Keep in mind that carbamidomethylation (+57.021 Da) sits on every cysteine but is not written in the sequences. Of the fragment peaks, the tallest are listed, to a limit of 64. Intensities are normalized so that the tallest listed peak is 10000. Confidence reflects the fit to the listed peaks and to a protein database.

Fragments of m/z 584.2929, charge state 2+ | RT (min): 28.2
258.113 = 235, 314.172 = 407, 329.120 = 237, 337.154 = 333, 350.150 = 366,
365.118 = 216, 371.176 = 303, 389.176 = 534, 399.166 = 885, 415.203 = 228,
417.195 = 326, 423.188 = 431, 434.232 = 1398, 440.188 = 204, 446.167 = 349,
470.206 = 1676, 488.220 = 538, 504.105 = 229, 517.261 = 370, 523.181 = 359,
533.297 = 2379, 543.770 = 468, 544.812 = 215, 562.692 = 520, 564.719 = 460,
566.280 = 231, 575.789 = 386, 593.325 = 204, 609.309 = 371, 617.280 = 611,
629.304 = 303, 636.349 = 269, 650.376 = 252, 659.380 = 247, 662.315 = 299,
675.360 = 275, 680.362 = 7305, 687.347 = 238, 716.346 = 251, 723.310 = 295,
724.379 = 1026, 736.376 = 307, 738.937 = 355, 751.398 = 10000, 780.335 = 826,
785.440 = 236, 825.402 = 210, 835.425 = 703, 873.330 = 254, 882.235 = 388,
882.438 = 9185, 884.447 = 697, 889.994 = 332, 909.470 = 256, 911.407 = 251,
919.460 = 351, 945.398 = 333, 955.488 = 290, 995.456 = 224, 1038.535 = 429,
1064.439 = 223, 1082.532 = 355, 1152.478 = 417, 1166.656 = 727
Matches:
1) EGVMAFVADTK, probability 0.99
Mass error: +6.1 ppm | Share of listed intensity explained: 66%
Fragment assignments:
399.166: b(4)-H2O
417.195: y(4)-NH3
434.232: y(4)
470.206: b(5)-H2O
488.220: b(5)
533.297: y(5)
575.789: parent-NH3^2
617.280: b(6)-H2O
680.362: y(6)
716.346: b(7)-H2O
751.398: y(7)
882.438: y(8)
1038.535: y(10)

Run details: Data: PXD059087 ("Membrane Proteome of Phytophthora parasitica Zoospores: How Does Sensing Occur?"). Source species: Phytophthora nicotianae. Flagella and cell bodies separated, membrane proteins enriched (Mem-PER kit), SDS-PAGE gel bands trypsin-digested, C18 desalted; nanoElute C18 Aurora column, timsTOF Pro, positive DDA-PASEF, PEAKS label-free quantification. Sample conditions: material: zoospore cell body membrane fraction; time: zoospore stage; medium: V8 liquid medium, then 2% water agar for 7 days, zoospores released in water; extract: membrane-enriched (Mem-PER), SDS-PAGE gel band in-gel tryptic digest. Proteins were subjected to digestion with trypsin. MS instrument: timsTOF Pro.